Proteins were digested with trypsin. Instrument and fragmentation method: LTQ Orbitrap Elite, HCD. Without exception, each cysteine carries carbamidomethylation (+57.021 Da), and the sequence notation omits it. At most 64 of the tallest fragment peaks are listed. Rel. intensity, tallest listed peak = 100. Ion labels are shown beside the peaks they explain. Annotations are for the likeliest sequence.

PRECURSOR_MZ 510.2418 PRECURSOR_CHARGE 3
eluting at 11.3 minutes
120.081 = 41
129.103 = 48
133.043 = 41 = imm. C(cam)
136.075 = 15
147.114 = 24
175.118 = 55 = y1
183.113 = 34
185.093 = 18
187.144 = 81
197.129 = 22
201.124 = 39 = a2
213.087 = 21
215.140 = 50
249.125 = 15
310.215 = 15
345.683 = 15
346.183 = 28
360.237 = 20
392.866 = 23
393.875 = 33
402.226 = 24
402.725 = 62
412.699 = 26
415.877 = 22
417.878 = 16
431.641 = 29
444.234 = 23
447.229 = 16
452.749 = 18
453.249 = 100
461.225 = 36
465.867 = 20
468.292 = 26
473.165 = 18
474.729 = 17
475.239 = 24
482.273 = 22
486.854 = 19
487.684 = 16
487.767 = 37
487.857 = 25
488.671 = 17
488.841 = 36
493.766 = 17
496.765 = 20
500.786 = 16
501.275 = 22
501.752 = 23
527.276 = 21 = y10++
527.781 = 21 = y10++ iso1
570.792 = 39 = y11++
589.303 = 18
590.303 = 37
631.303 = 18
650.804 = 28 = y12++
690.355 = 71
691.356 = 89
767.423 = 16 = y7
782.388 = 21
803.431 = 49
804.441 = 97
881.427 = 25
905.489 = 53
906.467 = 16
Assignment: EVCSGQTGHAEVVR
Est. probability: 0.90
Modified residues: only the fixed ones | Formula: C61H101N21O23S | Matched intensity: 13% | Bond coverage: 5 of 13 | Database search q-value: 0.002 | Neutral mass: 1527.704 Da